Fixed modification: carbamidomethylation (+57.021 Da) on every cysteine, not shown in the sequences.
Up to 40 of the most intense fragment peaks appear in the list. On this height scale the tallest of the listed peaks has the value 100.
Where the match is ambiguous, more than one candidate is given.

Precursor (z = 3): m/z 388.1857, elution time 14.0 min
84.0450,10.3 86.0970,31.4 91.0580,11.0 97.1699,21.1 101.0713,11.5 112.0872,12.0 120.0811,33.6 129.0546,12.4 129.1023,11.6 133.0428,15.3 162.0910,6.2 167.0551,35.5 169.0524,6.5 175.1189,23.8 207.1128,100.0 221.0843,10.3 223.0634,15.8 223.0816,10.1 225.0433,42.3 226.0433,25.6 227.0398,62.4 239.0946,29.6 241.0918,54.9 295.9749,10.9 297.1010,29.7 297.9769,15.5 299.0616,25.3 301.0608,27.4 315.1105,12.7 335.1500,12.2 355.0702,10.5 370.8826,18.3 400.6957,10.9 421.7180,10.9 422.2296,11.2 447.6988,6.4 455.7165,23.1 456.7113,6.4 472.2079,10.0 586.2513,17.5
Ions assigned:
84.05	immonium Q-NH3
86.10	immonium L/I
101.07	immonium Q
112.09	immonium R-NH3
120.08	immonium F
133.04	immonium C(cam)
175.12	y(1)+
207.11	a(2)+
335.15	y(2)+
400.70	y(6)++
455.72	y(7)-H2O++
472.21	y(3)+
586.25	y(4)+
Sequence: SFQTLNHCR (very strong, 99%)
Elemental formula: C48H75N17O15S | Calculated mass: 1161.5349 Da | Error: +0.3 ppm | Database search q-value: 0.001 | Organism: Homo sapiens | Observed mass: 1161.535 Da

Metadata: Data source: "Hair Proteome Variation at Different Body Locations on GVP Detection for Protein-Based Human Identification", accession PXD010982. The biological material was derived from Homo sapiens. Conditions of this sample: material: hair. Digestion enzyme: trypsin. Peptides were fragmented with HCD and the spectra were recorded on Q Exactive.